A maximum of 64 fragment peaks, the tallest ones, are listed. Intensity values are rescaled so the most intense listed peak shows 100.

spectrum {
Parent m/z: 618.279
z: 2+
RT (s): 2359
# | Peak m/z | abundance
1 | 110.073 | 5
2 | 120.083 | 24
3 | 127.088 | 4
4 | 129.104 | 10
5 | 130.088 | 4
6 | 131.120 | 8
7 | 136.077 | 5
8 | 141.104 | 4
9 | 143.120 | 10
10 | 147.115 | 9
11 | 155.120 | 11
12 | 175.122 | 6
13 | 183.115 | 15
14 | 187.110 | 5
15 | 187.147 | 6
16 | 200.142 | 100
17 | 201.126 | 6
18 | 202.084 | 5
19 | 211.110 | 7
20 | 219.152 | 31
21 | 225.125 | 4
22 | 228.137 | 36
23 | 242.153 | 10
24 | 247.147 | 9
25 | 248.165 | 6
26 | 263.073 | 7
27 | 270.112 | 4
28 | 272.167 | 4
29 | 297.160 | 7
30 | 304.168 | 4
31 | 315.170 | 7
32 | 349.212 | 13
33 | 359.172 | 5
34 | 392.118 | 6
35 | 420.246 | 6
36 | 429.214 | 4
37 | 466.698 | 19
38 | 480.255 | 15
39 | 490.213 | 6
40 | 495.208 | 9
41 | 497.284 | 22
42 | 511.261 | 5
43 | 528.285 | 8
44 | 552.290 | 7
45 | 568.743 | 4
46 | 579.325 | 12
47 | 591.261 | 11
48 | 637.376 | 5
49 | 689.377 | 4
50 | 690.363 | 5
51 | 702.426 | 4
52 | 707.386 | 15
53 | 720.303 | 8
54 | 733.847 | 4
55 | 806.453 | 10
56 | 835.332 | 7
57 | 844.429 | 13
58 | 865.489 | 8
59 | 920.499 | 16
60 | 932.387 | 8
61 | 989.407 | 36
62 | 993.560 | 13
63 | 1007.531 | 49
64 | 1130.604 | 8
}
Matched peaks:
- immonium F, 120.08
- y1, 175.12
- a2, 219.15
- b2, 247.15
- int. GPD, 270.11
- b3, 304.17
- y3, 359.17
- y8^2, 466.70
- y4, 490.21
- y9^2, 495.21
- y10^2, 568.74
- y5, 591.26
- y6, 720.30
- y7, 835.33
- y8, 932.39
- y9, 989.41
Best candidate: VFGPDETMSN[Ammonia-loss]R, 70%

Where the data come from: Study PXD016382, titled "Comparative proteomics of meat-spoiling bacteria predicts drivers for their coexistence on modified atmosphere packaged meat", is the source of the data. Experimental condition: material: bacterial cells; medium: meat simulation medium; time: exponential growth phase. The digestion used trypsin. Tandem mass spectra were obtained on Q Exactive HF-X by means of HCD fragmentation.